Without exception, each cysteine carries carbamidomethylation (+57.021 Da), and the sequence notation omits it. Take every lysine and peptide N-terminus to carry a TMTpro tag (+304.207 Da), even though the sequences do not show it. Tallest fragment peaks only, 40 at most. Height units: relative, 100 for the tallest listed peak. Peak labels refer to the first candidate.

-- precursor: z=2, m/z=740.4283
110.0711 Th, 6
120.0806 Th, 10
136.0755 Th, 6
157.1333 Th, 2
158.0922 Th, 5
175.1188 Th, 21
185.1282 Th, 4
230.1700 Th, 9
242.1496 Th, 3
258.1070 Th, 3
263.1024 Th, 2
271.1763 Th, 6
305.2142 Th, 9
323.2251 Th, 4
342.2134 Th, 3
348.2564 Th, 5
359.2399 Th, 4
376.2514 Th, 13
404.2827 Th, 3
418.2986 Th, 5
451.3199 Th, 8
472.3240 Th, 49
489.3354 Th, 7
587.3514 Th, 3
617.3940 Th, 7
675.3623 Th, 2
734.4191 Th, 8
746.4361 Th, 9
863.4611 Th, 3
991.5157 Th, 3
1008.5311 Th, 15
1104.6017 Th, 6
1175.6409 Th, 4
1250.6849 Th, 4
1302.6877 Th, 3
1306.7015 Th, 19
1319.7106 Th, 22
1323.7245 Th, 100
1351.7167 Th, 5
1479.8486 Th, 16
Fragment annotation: y(1) +R (175.1188); y(3) +AL (359.2399); y(4) +L (472.3240); y(5) +D (587.3514); y(6) +F (734.4191); y(7) +E (863.4611); y(8) +Q (991.5157); y(9) +L (1104.6017); b(1) +A (376.2514); b(2) +L (489.3354); b(3) +Q (617.3940); b(4) +E (746.4361); b(6) +FD (1008.5311); y(1)-NH3 (158.0922); y(2)-NH3 (271.1763); y(3)-NH3 (342.2134); a(1) (348.2564); prec (1479.8486); internal LA-CO (157.1333); internal LA (185.1282); internal LQ (242.1496); internal QE (258.1070); internal FD (263.1024); imm(F) (120.0806); whole tag (305.2142)
Ranked matches:
1) ALQEFDLALR: 99%
Modifications: only the fixed ones | Formula: C61[13C]7H111N15[15N]2O19 | Mass error: +0.2 ppm | Cleavages seen: 8 of 9 | Species: Mus musculus | Observed mass: 1478.842 Da | Residues whose order the peaks leave open: A8-L9

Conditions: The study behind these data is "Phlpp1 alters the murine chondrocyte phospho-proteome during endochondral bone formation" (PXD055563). The material is from Mus musculus. The sample: material: chondrocytes; extract: total protein (unenriched); fraction: 05. Cleavage enzyme: trypsin. Recorded on Orbitrap Fusion Lumos.